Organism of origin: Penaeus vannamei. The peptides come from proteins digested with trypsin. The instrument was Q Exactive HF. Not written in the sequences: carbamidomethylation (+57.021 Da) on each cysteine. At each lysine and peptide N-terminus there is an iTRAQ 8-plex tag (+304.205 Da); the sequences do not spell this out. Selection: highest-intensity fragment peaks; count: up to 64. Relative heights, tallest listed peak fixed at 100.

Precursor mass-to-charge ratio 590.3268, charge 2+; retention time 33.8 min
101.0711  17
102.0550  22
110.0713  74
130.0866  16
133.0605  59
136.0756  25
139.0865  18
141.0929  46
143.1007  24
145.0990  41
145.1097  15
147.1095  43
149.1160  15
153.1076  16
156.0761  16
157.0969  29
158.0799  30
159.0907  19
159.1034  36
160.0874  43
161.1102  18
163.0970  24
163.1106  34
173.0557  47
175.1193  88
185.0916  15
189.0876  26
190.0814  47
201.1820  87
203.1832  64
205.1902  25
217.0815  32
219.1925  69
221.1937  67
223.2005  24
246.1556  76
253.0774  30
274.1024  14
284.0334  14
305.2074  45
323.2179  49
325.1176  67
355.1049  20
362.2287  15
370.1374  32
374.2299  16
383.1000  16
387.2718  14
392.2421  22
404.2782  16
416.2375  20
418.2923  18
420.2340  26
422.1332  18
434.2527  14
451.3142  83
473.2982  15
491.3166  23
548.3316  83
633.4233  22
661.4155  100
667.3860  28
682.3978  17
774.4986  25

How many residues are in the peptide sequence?
The peptide has 9 residues.

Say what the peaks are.
133.0605 -> y1 +N, 190.0814 -> y2 +G, 392.2421 -> b1 +S, 548.3316 -> b3 +VG, 661.4155 -> b4 +I, 774.4986 -> b5 +I, 173.0557 -> y2-NH3, 473.2982 -> b2-H2O, 633.4233 -> a4, 102.0550 -> imm(E)

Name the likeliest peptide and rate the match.
SVGIISEGN - 0.99

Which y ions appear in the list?
y1 and y2.

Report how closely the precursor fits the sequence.
Calculated m/z: 590.3298; error: -5.0 ppm.